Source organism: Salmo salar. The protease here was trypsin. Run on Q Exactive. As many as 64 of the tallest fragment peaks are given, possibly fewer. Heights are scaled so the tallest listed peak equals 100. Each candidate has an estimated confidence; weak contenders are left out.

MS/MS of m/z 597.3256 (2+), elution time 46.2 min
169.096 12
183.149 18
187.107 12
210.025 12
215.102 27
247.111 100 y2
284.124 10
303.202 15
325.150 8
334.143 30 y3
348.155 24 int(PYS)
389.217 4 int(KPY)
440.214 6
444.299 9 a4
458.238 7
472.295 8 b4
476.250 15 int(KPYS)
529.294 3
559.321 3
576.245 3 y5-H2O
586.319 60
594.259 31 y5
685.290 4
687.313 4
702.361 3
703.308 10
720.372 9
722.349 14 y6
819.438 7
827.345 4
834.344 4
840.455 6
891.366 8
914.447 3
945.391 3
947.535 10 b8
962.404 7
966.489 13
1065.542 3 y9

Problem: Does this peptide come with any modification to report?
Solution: Negative.

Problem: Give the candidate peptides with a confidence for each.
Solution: KVMIKPYSPM [99%]

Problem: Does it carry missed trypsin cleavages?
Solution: 1 missed, following K1.

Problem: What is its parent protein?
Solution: Alpha-2-macroglobulin (LOC106612537, A0ABM3FAY5), residues 117 to 126; the same sequence is also encoded elsewhere (other genes: 2).

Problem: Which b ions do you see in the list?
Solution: b4 and b8.